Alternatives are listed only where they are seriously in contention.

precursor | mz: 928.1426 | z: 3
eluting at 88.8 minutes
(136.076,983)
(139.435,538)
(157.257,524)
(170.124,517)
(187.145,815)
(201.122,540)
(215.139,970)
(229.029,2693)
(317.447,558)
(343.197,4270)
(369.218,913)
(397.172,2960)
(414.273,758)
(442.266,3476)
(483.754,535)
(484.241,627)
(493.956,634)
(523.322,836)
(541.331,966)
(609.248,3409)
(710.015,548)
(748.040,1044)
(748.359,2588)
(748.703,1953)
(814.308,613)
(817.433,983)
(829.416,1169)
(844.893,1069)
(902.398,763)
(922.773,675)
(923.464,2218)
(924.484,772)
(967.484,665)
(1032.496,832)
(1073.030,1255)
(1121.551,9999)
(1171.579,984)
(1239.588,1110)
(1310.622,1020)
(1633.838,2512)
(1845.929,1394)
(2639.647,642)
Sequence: TLQVVPPSDPDPLLASWHGGTGTSPPR (90%)
Mods: none | Monoisotopic mass: 2781.4086 Da | Precursor mass error: -0.9 ppm | From protein: Apical junction component 1 homolog (AJM1, C9J069) | Residues: 411-437 | Protein's organism: Homo sapiens | Observed mass: 2781.406 Da | Order taken from the database: T1-L2, P7-D9, P10-D11, P12-L14, S16-H18, G19-S24, P25-R27
Matched peaks:
- 187.145: a2
- 215.139: b2
- 343.197: b3
- 369.218: y3
- 397.172: internal-PPSD
- 414.273: a4
- 442.266: b4
- 523.322: b5-H2O
- 541.331: b5
- 609.248: internal-PPSDPD
- 817.433: y16²⁺
- 829.416: y9
- 923.464: y18²⁺
- 1073.030: y21²⁺
- 1121.551: y22²⁺
- 1239.588: y12
- 1310.622: y13
- 1633.838: y16
- 1845.929: y18

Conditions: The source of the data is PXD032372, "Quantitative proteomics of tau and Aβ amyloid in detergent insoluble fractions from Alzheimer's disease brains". The material is from Homo sapiens. Sample conditions: material: frontal cortex; clinical group: Alzheimer's disease. Cleavage enzyme: trypsin. The instrument was Orbitrap Eclipse, and the fragmentation method was HCD.